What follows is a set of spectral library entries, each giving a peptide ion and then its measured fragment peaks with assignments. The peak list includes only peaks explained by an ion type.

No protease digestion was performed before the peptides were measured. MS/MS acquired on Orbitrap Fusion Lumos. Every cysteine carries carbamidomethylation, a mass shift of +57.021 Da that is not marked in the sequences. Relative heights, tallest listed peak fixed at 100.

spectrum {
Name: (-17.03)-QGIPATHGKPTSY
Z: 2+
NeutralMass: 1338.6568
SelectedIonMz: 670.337
110.071;5 "immonium H", 136.076;7 "immonium Y", 141.102;2 "internal-PA-CO", 169.097;4 "internal-PA", 171.112;2 "internal-GI"
182.081;5 "y1", 199.107;3 "internal-PT", 252.133;2 "internal-PAT-H2O", 254.149;7 "a3", 269.112;9 "y2"
270.144;7 "internal-PAT", 323.182;5 "internal-HGK", 379.195;9 "b4", 407.202;3 "internal-PATH", 424.229;2 "internal-THGK"
450.235;4 "b5", 467.213;17 "y4", 551.283;3 "b6", 592.318;8 "internal-PATHGK", 595.309;3 "y5"
652.328;15 "y6", 660.344;2 "a7", 661.329;4 "prec-H2O++", 688.343;5 "b7", 745.363;4 "b8"
789.387;26 "y7", 873.457;21 "b9", 890.436;23 "y8", 961.474;14 "y9", 970.504;2 "b10"
1040.511;17 "y10-H2O", 1053.540;3 "b11-H2O", 1058.522;100 "y10", 1071.548;7 "b11", 1339.660;93 "prec"
}
Probability correct: 99%

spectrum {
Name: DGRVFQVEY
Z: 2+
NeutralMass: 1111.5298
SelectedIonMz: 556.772
101.071;2 "immonium Q", 102.055;7 "immonium E", 120.080;10 "immonium F", 136.075;21 "immonium Y", 182.081;30 "y1"
201.123;3 "internal-VE-CO", 229.117;8 "internal-VE", 276.133;2 "internal-FQ", 293.112;35 "y2-H2O", 311.123;3 "y2"
329.156;3 "b3", 400.230;2 "a4", 428.224;3 "b4", 575.291;17 "b5", 675.355;13 "a6"
686.325;12 "b6-NH3", 703.350;100 "b6", 774.423;52 "a7", 785.390;4 "b7-NH3", 802.418;71 "b7"
903.465;20 "a8", 914.434;3 "b8-NH3", 931.460;67 "b8"
}
Probability correct: 99%

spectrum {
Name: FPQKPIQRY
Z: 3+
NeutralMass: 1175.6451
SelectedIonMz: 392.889
120.081;66 "immonium F", 136.075;4 "immonium Y", 182.081;2 "y1", 198.123;6 "internal-PQ-CO", 217.133;2 "a2"
226.118;16 "internal-PQ", 257.160;1 "internal-QK", 285.166;1 "internal-QR", 338.691;3 "y5++", 354.213;2 "internal-PQK"
449.213;3 "y3-NH3", 458.257;7 "y7-NH3++", 466.239;13 "y3", 466.767;1 "y7++", 495.303;1 "internal-PIQR"
579.323;8 "y4", 659.349;6 "y5-NH3", 676.376;100 "y5", 787.446;4 "y6-NH3", 804.470;38 "y6"
915.502;2 "y7-NH3", 932.528;12 "y7", 978.544;2 "b8-NH3", 1012.556;9 "y8-NH3", 1029.579;41 "y8"
}
Probability correct: 99%

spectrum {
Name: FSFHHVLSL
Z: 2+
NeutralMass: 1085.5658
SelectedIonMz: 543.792
110.071;11 "immonium H", 120.080;52 "immonium F", 132.101;22 "y1", 201.123;18 "y2-H2O", 207.112;17 "a2"
219.133;52 "y2", 235.106;7 "b2", 237.134;6 "internal-HV", 275.124;4 "internal-HH", 422.192;6 "internal-FHH"
491.239;4 "a4", 509.223;7 "internal-SFHH", 519.233;9 "b4", 521.259;5 "internal-FHHV", 534.782;5 "prec-H2O++"
568.343;6 "y5", 628.297;20 "a5", 656.291;58 "b5", 705.401;8 "y6", 727.367;60 "a6"
737.350;5 "b6-H2O", 755.359;100 "b6", 840.448;36 "a7", 852.476;6 "y7", 868.443;63 "b7"
937.465;33 "b8-H2O", 939.505;19 "y8", 955.477;33 "b8", 1086.568;27 "prec"
}
Probability correct: 99%

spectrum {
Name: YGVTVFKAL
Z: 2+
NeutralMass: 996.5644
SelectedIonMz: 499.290
120.081;21 "immonium F", 132.102;13 "y1", 136.075;100 "immonium Y", 193.097;14 "a2", 203.138;9 "y2"
221.091;72 "b2", 240.133;6 "internal-GVT-H2O", 258.144;8 "internal-GVT", 282.180;6 "internal-VTV-H2O", 300.191;14 "internal-VTV"
314.206;8 "y3-NH3", 320.159;11 "b3", 331.232;36 "y3", 347.208;7 "internal-FKA", 348.190;11 "internal-TVF"
357.211;8 "internal-GVTV", 403.196;16 "b4-H2O", 421.207;9 "b4", 446.275;11 "internal-VFKA", 476.285;13 "internal-TVFK"
478.301;48 "y4", 577.369;25 "y5", 678.417;68 "y6", 777.484;10 "y7", 816.495;6 "y8-H2O"
834.506;42 "y8", 866.476;7 "b8"
}
Probability correct: 99%